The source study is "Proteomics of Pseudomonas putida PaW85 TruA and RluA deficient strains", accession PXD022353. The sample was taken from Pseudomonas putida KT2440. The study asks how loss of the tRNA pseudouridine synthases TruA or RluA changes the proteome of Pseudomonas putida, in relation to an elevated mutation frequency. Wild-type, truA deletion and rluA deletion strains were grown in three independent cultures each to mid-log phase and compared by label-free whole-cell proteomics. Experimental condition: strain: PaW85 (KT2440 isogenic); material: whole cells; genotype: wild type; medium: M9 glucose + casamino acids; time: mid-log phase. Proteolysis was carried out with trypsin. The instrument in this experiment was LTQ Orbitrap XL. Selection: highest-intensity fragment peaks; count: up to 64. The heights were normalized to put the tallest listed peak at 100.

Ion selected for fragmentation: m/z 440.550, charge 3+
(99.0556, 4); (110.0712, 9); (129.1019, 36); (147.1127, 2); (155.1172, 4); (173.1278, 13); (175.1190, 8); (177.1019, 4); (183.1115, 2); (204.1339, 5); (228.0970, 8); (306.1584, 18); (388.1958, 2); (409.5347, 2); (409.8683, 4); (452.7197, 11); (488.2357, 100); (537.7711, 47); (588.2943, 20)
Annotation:
488.2357,y8^2
537.7711,y9^2
588.2943,y10^2
306.1584,y2
452.7197,y7^2
175.1190,y1
228.0970,b3-H2O
388.1958,y6^2
First choice: GSTVAERPSEMR (confidence 99%)
Modifications: none
Bond coverage: 7 of 11
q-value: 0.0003
Precursor neutral mass: 1318.628 Da